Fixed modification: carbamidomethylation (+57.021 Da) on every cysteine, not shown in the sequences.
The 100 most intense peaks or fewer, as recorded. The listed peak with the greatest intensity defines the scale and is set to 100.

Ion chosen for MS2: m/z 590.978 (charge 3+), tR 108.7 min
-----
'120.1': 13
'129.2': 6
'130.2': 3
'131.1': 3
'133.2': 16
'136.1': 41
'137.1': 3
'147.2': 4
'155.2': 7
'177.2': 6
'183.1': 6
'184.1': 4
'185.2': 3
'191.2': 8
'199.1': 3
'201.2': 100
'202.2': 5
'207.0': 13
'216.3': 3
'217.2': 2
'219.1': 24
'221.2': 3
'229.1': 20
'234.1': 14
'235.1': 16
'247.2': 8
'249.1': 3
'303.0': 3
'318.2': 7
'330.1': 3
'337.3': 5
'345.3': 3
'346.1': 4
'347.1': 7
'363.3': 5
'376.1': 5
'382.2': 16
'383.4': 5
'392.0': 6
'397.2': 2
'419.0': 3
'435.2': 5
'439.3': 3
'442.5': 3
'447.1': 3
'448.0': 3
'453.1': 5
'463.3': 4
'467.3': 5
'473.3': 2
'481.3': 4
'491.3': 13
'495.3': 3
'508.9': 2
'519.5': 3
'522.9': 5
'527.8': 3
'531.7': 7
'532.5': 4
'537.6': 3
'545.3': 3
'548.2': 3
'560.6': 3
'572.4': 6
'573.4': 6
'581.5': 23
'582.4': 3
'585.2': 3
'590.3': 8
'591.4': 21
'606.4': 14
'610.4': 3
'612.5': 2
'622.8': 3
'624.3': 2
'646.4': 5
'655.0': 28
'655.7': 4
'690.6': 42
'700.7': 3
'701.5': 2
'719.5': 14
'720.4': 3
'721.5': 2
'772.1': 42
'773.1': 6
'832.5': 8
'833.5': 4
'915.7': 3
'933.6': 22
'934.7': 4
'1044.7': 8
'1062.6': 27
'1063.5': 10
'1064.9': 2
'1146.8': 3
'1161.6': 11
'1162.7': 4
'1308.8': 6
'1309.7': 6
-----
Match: N[Deamidated]LYAFVETLIDKESK
Est. probability: 0.98
Modified residues: deamidation on N1
Elemental formula: C81H127N17O27
Calculated monoisotopic mass: 1769.9087 Da
Backbone bonds with an ion: 13 of 14
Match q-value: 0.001
From protein: NAD(P) transhydrogenase subunit alpha part 1 (KEC54_15500, A0AAX3WBF7)
Residues: 334-348
Species: Methylorubrum extorquens
Neutral mass: 1769.912 Da
Order not fixed by the main ion series: N1-L2
Peak identities: y1+ (147.2), y2+ (234.1), y3+ (363.3), y4+ (491.3), y5+ (606.4), y6+ (719.5), y7+ (832.5), y8+ (933.6), y8++ (467.3), y9+ (1062.6), y10+ (1161.6), y10++ (581.5), y11+ (1308.8), y11++ (655.0), y12++ (690.6), y13++ (772.1), b2+ (229.1), b4+ (463.3), b5+ (610.4), y4-H2O+ (473.3), a2+ (201.2), F immonium (120.1), Y immonium (136.1), y6+ isotope (720.4), y7+ isotope (833.5), y8+ isotope (934.7), y9+ isotope (1063.5), y10+ isotope (1162.7), y11+ isotope (1309.7)

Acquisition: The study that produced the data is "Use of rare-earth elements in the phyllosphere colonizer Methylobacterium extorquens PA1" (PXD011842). Taxon: Methylorubrum extorquens PA1. Sample details: strain: PA1; material: bacterial cells; setting: in planta (Arabidopsis thaliana phyllosphere). The enzyme used for digestion was trypsin. Fragmentation: HCD; instrument: Orbitrap Fusion. The fragment scans are low resolution (about ±0.5 m/z).